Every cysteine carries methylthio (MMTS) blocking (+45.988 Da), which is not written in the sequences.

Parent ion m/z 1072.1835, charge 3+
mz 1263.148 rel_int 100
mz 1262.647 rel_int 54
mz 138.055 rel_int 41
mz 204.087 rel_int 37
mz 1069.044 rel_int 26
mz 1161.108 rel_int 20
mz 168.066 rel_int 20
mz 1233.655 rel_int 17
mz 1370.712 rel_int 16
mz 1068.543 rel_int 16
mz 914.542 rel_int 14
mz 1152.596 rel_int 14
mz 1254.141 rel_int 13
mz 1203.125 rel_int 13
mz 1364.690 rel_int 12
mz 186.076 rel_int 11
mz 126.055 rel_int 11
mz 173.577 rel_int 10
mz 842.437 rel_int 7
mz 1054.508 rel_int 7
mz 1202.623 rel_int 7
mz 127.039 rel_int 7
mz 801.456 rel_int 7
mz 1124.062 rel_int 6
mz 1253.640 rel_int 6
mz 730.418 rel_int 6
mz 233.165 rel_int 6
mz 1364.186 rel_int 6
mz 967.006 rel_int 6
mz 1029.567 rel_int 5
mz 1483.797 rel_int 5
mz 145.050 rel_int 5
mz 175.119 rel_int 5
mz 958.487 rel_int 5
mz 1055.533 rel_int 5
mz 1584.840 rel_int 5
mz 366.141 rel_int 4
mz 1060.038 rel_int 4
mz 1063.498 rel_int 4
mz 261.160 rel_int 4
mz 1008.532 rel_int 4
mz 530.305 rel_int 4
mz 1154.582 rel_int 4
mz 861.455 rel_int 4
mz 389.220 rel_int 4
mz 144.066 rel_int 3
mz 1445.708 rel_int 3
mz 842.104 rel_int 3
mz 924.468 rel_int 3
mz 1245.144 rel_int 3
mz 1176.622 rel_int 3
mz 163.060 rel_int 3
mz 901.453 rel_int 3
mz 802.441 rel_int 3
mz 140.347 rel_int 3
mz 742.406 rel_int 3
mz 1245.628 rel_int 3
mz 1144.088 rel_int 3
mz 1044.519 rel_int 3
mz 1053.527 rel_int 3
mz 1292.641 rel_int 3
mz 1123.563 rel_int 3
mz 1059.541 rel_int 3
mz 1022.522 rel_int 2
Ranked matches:
1. LFQPN[+892.3172]HTIHGFDLASINIQR via the M+1 peak (confidence 90%)
Modified residues: an N-glycan of composition HexNAc2Hex3 on N5 | Formula: C139H217N33O54 | Neutral mass: 3213.529 Da (M+1 peak)
Peak identities: y(1) = 175.119 | y(4) = 530.305 | y(6) = 730.418 | y(7) = 801.456 | y(8) = 914.542 | y(9) = 1029.567 | y(10) = 1176.622 | y(11) = 1233.655 | y(12) = 1370.712 | y(13) = 1483.797 | y(13)(2+) = 742.406 | y(14) = 1584.840 | y(15)(2+) = 861.455 | y(17)(2+) = 967.006 | b(2) = 261.160 | b(3) = 389.220 | b(11) = 1292.641 | y(17)-NH3(2+) = 958.487 | y(18)-NH3(2+) = 1022.522 | a(2) = 233.165 | ox HexNAc fragment = 138.055 | ox HexNAc fragment = 144.066 | ox HexNAc-2H2O = 168.066 | ox HexNAc-H2O = 186.076 | ox HexNAc = 204.087 | ox HexHexNAc = 366.141 | Y1(3+) = 842.104 | Y0(2+) = 1161.108 | Y1(2+) = 1262.647 | Y2(2+) = 1364.186 | Y1(3+) isotope = 842.437 | Y1(2+) isotope = 1263.148 | Y2(2+) isotope = 1364.690

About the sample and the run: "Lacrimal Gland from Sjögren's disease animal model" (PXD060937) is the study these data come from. Derived from Mus musculus. Recorded for this sample: material: lacrimal gland; strain: NOR/LtJ (NOD-derived); health: Sjögren's disease model (dry eye); time: 38 weeks of age; extract: urea lysate, S-Trap tryptic digest. The digestion used trypsin. Setup: Orbitrap Fusion ETD, HCD.